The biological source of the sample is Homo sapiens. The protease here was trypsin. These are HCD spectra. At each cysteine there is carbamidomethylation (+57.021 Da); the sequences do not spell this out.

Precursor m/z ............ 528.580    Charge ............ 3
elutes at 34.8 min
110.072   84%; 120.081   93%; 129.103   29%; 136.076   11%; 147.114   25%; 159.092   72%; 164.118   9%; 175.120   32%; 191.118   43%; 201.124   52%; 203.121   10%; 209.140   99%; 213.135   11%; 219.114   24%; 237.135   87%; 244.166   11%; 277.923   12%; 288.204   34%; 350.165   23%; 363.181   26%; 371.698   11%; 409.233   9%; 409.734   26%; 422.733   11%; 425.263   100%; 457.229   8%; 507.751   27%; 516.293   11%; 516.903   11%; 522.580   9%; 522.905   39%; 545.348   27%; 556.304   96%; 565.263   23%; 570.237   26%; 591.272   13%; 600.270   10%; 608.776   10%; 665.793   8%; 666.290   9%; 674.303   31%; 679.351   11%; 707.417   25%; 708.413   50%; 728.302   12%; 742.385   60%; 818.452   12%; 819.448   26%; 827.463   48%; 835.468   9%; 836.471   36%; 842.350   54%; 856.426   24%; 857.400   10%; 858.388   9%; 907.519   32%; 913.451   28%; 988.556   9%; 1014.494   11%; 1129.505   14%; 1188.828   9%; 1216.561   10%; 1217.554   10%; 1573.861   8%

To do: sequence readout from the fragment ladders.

Precursor record: m/z 528.580 | charge 3+ | neutral mass 1582.718 Da.

Reading from the C-terminal end, the y series starts at water plus a proton (19.018):
y1 175.120: +156.102 = R
y2 288.204: +113.084 = L/I
y3 425.263: +137.059 = H
y4 556.304: +131.041 = M
y5 742.385: +186.081 = W
y6 856.426: +114.041 = N
y7 913.451: +57.025 = G
y8 1014.494: +101.043 = T
y10 1216.561: +202.067 = possibly A + M, or D + S (order not shown)
How far from the last y ion to MH+? 367.16 = unidentified residues

For the b series, read from the N-terminus and start from a proton (1.007):
b2 237.135: +236.128 = possibly H + V (order not shown)
b? 570.237: +333.102 = possibly M(+15.99) + W (order not shown)
b? 728.302: +158.065 = possibly A + S, or G + T (order not shown)
b? 842.350: +114.048 = N

Across the two ladders, b 237.135 to the complement of y 1216.561: 131.04 = M

The steps fix [236.128 Da]M[202.067 Da]TGNWMHLR, where a mass stands for residues that they leave open. Each L may be isoleucine.

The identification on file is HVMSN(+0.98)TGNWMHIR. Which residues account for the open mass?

HV weighs 236.127, for the gap of 236.128.
SN(+0.98) weighs 202.059, for the gap of 202.067.
Its calculated mass is 1582.713 Da, and the precursor gives 1582.718.

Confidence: 99%
Fragment matches: 425.263 (y3), 209.140 (a2), 556.304 (y4), 237.135 (b2), 110.072 (imm(H)), 159.092 (imm(W)), 742.385 (y5), 842.350 (b8), 522.905 (precursor-NH3+++), 288.204 (y2), 175.120 (y1), 674.303 (y11++), 913.451 (y7), 507.751 (y8++), 570.237 (b5), 363.181 (y5-NH3++), 856.426 (y6), 350.165 (b3-H2O), 565.263 (y9++), 728.302 (b7), 1014.494 (y8), 213.135 (y3++), 371.698 (y5++), 600.270 (y10-NH3++), 608.776 (y10++), 1216.561 (y10), 666.290 (y11-NH3++ isotope), 522.580 (precursor-H2O+++), 665.793 (y11-NH3++), 457.229 (y7++)